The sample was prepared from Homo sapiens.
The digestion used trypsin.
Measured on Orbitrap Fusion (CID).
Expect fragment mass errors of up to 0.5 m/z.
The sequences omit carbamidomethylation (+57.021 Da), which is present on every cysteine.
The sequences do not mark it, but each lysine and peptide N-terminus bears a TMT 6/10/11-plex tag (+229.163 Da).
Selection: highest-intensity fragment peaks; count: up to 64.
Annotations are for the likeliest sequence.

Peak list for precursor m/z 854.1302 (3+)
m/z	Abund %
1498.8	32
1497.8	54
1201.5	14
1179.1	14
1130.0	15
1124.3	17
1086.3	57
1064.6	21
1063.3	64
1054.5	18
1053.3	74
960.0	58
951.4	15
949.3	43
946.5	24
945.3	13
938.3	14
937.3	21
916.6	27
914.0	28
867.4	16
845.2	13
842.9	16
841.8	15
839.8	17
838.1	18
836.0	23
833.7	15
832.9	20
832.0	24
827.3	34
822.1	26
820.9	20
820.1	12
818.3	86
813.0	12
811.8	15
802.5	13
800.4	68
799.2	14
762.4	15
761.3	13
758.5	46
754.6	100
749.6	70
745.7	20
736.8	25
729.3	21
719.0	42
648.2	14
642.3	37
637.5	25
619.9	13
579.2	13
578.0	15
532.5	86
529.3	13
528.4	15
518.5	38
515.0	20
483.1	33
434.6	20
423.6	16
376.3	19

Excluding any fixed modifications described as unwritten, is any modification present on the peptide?
Negative.

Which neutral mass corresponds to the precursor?
Neutral mass: 2559.369 Da; formula: (m/z − 1.00728) × 3.

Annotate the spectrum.
483.1 [b7^2]; 532.5 [b8^2]; 637.5 [b10^2]; 642.3 [y6]; 719.0 [b11^2]; 729.3 [y7]; 749.6 [y14^2]; 754.6 [b12^2]; 799.2 [y15^2]; 867.4 [b6]; 916.6 [b15^2]; 946.5 [b7-H2O]; 960.0 [b16^2]; 1053.3 [y10]; 1054.5 [y10 isotope]; 1063.3 [b8]; 1124.3 [y11]; 1497.8 [y14]; 1498.8 [y14 isotope]

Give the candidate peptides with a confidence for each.
VLHSSNPVPLYAPNLSPPADSR
Posterior probability: 99%
Other candidates: -

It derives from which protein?
Zinc finger protein 592 (ZNF592, Q92610), residues 558 to 579.

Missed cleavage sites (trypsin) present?
No missed cleavages.

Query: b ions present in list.
b6, b7, b8, b10, b11, b12, b15 and b16.